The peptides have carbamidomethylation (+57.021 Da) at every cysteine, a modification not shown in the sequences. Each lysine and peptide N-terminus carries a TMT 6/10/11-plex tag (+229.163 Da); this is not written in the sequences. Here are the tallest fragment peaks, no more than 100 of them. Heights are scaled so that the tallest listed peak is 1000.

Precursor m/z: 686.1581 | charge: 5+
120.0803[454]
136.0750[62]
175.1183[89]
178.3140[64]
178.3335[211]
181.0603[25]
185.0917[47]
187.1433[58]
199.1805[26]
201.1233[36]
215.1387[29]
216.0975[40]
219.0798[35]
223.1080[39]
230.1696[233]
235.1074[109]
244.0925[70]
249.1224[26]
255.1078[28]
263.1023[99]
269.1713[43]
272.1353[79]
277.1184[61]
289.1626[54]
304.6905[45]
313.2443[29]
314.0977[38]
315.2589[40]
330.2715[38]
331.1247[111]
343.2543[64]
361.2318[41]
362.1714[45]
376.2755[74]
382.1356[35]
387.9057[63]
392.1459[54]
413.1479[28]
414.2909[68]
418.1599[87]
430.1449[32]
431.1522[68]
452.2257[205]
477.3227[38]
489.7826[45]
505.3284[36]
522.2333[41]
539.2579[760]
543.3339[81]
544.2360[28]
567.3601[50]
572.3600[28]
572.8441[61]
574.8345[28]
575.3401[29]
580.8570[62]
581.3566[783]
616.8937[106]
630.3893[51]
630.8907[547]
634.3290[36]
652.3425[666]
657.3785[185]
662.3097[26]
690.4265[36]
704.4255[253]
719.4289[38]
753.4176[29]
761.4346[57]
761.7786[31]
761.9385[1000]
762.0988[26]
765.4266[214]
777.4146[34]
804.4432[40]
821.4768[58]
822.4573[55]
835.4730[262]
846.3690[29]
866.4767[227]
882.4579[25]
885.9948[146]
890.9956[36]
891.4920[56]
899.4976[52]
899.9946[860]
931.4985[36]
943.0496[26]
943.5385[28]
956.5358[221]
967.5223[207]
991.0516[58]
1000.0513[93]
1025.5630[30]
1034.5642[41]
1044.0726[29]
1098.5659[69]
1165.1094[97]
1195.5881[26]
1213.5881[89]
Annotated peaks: y1 (175.1183) | y2 (289.1626) | y3 (452.2257) | y4 (539.2579) | y5 (652.3425) | y6 (765.4266) | y7 (866.4767) | y8 (967.5223) | y9 (1098.5659) | y10 (1213.5881) | b1 (343.2543) | b2 (414.2909) | b3 (543.3339) | b4 (657.3785) | b5 (804.4432) | b6 2+ (581.3566) | b7 2+ (630.8907) | b8 2+ (704.4255) | b9 2+ (761.9385) | b10 2+ (835.4730) | b11 2+ (899.9946) | b12 2+ (956.5358) | b13 2+ (1000.0513) | b16 2+ (1165.1094) | y2-NH3 (272.1353) | y4-NH3 (522.2333) | y5-H2O (634.3290) | y10-H2O (1195.5881) | b6-NH3 2+ (572.8441) | b9-NH3 2+ (753.4176) | b11-H2O 2+ (890.9956) | b13-H2O 2+ (991.0516) | b14-H2O 2+ (1034.5642) | a1 (315.2589) | int. TL-CO (187.1433) | int. LS (201.1233) | int. TL (215.1387) | int. SQ (216.0975) | int. FD-CO (235.1074) | int. EN (244.0925) | int. FE-CO (249.1224) | int. FD (263.1023) | int. FE (277.1184) | int. SQD (331.1247) | int. VFD (362.1714) | int. DFE (392.1459) | int. SSQD (418.1599) | int. KVFD (719.4289) | imm F (120.0803) | imm Y (136.0750) | intact tag (230.1696) | b11-H2O 2+ 13C (891.4920)
Best hit: IAENFKVFDFELSSQDMTTLLSYNR
P(correct): 99%
Other possibilities: nothing close
Modifications: only the fixed ones
Formula: C149[13C]8H242N34[15N]2O47S
Theoretical neutral mass: 3425.7583 Da
Mass error: -1.2 ppm
Cleavages seen: 23 of 24
Protein match: Aldo-keto reductase family 1 member B1 (AKR1B1, P15121)
Position in protein: 270-294
Taxon: Homo sapiens
Precursor neutral mass: 3425.754 Da
Stretches of unproven order: S14-Q15

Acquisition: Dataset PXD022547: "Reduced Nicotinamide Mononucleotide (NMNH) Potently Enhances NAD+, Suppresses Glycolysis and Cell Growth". Sample organism: Homo sapiens. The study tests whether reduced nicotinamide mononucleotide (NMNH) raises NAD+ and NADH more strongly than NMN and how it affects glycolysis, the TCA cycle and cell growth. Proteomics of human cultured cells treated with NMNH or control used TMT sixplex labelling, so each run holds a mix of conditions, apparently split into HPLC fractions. Conditions of this sample: material: cultured cells. Protease for the digest: trypsin. Instrument = Orbitrap Fusion Lumos; fragmentation = HCD.